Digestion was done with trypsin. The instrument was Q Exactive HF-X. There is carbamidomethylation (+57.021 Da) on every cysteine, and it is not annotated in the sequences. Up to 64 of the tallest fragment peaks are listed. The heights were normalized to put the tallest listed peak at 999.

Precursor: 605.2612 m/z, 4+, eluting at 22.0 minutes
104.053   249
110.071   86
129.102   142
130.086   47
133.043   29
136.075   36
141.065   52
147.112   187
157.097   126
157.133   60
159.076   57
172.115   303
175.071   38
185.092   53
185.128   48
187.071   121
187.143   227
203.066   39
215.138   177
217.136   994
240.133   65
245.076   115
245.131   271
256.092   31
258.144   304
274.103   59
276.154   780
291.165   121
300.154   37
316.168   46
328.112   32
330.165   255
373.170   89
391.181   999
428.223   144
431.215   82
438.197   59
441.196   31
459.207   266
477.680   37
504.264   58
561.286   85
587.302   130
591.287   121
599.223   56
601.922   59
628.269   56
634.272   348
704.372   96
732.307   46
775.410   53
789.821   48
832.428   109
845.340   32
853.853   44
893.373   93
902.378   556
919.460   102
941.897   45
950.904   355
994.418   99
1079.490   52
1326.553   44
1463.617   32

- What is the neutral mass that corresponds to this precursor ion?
  The calculation (m/z − 1.00728) × 4 returns 2417.016 Da.

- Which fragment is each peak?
  147.112 -> y1 +K; 291.165 -> y3 +GS; 428.223 -> y4 +H; 591.287 -> y5 +Y; 704.372 -> y6 +L; 775.410 -> y7 +A; 832.428 -> y8 +G; 919.460 -> y9 +S; 1079.490 -> y10 +C; 1326.553 -> y12 +SC; 1463.617 -> y13 +H; 732.307 -> y13++; 789.821 -> y14++ +D; 853.853 -> y15++ +Q; 902.378 -> y16++ +P; 601.922 -> y16+++; 950.904 -> y17++ +P; 634.272 -> y17+++; 994.418 -> y18++ +S; 245.131 -> b2 +ML; 316.168 -> b3 +A; 129.102 -> y1-H2O; 130.086 -> y1-NH3; 845.340 -> y15-NH3++; 893.373 -> y16-H2O++; 941.897 -> y17-H2O++; 217.136 -> a2; 157.097 -> internal SP-CO; 157.133 -> internal LA-CO; 159.076 -> internal AD-CO; 175.071 -> internal DS-CO; 185.092 -> internal SP; 185.128 -> internal LA; 187.071 -> internal AD; 203.066 -> internal DS; 256.092 -> internal ADS-H2O; 274.103 -> internal ADS; 300.154 -> internal LAD; 438.197 -> internal PPQD; 104.053 -> immonium M; 110.071 -> immonium H; 133.043 -> immonium C(cam); 136.075 -> immonium Y

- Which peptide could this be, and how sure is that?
  - MLADSPPQDHSCCSGALYHGSK (very high)

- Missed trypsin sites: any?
  No.